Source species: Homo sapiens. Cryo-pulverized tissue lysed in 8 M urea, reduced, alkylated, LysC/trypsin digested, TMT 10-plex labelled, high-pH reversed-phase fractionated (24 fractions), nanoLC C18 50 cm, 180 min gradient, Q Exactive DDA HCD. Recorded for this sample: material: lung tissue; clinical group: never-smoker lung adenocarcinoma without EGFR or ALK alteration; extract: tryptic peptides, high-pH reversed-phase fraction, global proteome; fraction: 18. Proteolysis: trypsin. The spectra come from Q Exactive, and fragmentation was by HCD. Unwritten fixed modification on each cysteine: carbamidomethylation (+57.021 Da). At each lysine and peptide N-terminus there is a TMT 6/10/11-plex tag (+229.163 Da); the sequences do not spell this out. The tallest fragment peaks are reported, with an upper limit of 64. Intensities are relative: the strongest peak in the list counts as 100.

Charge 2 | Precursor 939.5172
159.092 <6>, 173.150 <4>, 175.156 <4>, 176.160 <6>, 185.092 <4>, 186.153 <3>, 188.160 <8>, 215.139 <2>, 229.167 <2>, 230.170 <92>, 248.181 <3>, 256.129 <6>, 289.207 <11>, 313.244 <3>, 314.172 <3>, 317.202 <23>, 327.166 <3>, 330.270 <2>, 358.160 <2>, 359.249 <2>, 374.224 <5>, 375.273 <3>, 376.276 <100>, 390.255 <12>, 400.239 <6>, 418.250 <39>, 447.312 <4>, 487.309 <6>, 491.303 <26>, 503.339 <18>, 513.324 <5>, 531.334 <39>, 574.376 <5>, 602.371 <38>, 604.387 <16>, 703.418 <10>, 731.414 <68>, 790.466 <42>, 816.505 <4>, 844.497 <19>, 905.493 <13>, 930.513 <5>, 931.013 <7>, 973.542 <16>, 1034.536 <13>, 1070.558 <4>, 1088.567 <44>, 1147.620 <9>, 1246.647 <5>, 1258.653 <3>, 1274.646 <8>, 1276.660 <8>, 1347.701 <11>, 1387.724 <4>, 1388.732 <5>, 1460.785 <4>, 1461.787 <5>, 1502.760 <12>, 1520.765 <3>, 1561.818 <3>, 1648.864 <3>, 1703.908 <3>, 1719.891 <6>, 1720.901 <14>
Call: STLAEIEDWLDK - confident
Formula: C79[13C]8H138N16[15N]2O27
Matched intensity: 89%
Cleavages seen: 11 of 11
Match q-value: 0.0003
Protein match: Myoferlin (MYOF, Q9NZM1)
Location: 749-760
Precursor neutral mass: 1877.020 Da
Order not fixed by the main ion series: none
Interpreted peaks: 376.276 is y1 | 230.170 is tag ion | 731.414 is b5 | 1088.567 is b8 | 790.466 is y4 | 531.334 is b3 | 418.250 is b2 | 602.371 is b4 | 491.303 is y2 | 317.202 is b1 | 844.497 is b6 | 503.339 is a3 | 604.387 is y3 | 973.542 is b7 | 1034.536 is y6 | 905.493 is y5 | 390.255 is a2 | 1502.760 is b11 | 1347.701 is y9 | 289.207 is a1 | 703.418 is a5 | 1147.620 is y7 | 1274.646 is b9 | 1276.660 is y8 | 931.013 is precursor-18^2 isotope | 159.092 is imm W | 400.239 is b2-18 | 513.324 is b3-18 | 930.513 is precursor-18^2 | 574.376 is a4 | 1246.647 is a9 | 1388.732 is b10 isotope | 1461.787 is y10 isotope | 1387.724 is b10 | 1460.785 is y10 | 816.505 is a6 | 1070.558 is b8-18 | 1258.653 is y8-18 | 1561.818 is y11 | 314.172 is internal LAE | 215.139 is internal TL | 358.160 is internal IED | 359.249 is y1-17